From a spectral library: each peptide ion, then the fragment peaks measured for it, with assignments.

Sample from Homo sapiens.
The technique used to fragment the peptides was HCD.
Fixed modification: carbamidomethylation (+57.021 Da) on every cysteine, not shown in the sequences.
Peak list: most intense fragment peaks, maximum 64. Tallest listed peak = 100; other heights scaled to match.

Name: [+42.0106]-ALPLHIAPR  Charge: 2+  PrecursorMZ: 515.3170
(110.067 2);(110.072 20) "immonium H";(110.762 2);(130.301 2);(131.641 2);(174.589 2);
(175.120 5) "y1";(183.150 20) "int(LP-CO)";(183.164 2);(185.165 3);(211.145 6) "int(LP)";(215.139 3);
(223.156 4) "int(LH-CO)";(227.140 5) "b2";(243.135 3);(251.150 4) "int(LH)";(255.145 4) "y2-NH3";(272.173 13) "y2";
(297.180 63) "y5^2+";(324.193 11) "b3";(343.210 32) "y3";(348.206 18) "int(PLH)";(353.723 7) "y6^2+";(358.715 15);
(359.630 3);(380.241 3);(392.230 4);(393.240 3);(402.249 87) "y7^2+";(456.295 66) "y4";
(458.791 13) "y8^2+";(461.294 3);(506.894 3);(523.480 3);(532.330 4) "int(PLHIA)";(544.383 3);
(574.338 4) "b5";(593.354 57) "y5";(706.440 22) "y6";(803.491 100) "y7"
Chance of being right: 0.99

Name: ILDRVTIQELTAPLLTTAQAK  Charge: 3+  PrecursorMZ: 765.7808
(101.072 21) "immonium Q";(102.056 20) "immonium E";(110.072 58);(120.081 83);(129.103 24) "y1-H2O";(130.087 11) "y1-NH3";
(136.076 86);(147.113 19) "y1";(157.134 13);(173.129 11);(183.150 28);(197.129 19);
(199.181 16) "a2";(211.145 28);(215.140 16);(227.175 12) "b2";(228.134 12);(233.166 13);
(249.160 24);(250.120 12);(258.109 13);(261.160 15);(294.182 29);(308.160 10);
(326.172 13);(417.247 11) "y4";(454.754 13);(466.226 13);(470.289 14) "b8^2+";(471.787 37) "y9^2+";
(492.769 16);(518.295 15) "y5";(528.287 31);(534.808 28) "b9^2+";(581.257 12);(619.343 28) "y6";
(632.865 17) "b11-H2O^2+";(641.864 22) "b11^2+";(652.293 22);(698.419 18) "b6";(723.329 43);(732.432 27) "y7";
(742.397 11);(808.424 12);(811.509 28) "b7";(845.516 14) "y8";(854.372 33);(859.445 12);
(917.472 11);(933.539 12);(939.567 25) "b8";(942.565 100) "y9";(966.001 15);(984.533 19);
(1013.601 18) "y10";(1017.436 22);(1055.564 36);(1068.606 44) "b9";(1114.655 26) "y11";(1131.477 27);
(1168.642 12);(1170.622 12);(1282.715 14);(1353.785 16) "b12"
Chance of being right: 0.99